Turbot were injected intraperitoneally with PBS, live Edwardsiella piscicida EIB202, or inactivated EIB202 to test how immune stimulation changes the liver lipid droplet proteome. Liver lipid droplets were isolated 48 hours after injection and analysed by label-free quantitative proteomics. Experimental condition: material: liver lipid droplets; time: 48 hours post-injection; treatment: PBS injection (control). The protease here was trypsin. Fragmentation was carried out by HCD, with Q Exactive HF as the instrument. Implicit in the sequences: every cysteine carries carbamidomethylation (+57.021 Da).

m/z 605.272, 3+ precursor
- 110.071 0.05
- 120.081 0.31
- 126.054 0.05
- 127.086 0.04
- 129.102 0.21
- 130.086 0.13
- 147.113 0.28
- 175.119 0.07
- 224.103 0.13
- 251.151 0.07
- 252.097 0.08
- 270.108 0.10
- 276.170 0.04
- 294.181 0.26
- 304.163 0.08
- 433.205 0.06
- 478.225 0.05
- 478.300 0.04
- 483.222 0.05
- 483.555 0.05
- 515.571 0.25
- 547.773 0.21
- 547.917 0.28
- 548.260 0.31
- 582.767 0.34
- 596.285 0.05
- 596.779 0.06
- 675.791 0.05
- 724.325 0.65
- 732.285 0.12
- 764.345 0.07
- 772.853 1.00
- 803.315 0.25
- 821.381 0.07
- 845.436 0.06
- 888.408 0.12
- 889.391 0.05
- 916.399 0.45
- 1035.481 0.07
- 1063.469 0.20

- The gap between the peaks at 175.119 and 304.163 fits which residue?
  Taking the difference yields 129.044, in agreement with glutamate (E), residue mass 129.043.

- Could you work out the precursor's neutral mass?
  Evaluating 3 × (m/z − 1.00728) gives 1812.794 Da.

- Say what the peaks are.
  772.853  y13^2
724.325  y12^2
582.767  y9^2
120.081  imm F
515.571  y13^3
270.108  b3
252.097  b3-H2O
304.163  y2
764.345  y13-NH3^2
821.381  y14^2
175.119  y1
433.205  y3

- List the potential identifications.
    DGPPPADFREPSDEER 99%
Probably co-isolated: DRDESEALFK [z=2] - y1 147.113, y2 294.181, y4 478.300, b6 732.285, b7 803.315, b8 916.399, b9 1063.469